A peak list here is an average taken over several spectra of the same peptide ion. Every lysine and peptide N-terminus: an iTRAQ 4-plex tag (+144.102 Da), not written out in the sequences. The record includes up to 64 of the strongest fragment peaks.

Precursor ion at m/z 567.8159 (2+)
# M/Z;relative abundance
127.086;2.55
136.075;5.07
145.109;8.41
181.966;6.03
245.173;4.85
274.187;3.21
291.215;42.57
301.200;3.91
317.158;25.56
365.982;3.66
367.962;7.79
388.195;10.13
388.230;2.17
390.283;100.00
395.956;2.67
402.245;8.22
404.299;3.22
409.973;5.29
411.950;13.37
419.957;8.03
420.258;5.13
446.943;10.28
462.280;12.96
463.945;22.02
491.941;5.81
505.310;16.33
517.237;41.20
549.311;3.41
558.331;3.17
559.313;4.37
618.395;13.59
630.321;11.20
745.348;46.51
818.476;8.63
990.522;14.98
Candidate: GDAEIDVK
Confidence: high, 99%
PTMs: only the fixed ones | Molecular formula: C43[13C]6H83N11[15N]2O17 | Calculated mass: 1133.6172 Da | Bonds covered: 6 of 7
Matched peaks:
whole tag: 145.109
y1-NH3: 274.187
y1: 291.215
b2: 317.158
b3: 388.195
y2: 390.283
y3: 505.310
b4: 517.237
y4: 618.395
b5: 630.321
b6: 745.348
y6: 818.476

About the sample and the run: The sample is from Plasmodium falciparum. Fragmentation = HCD.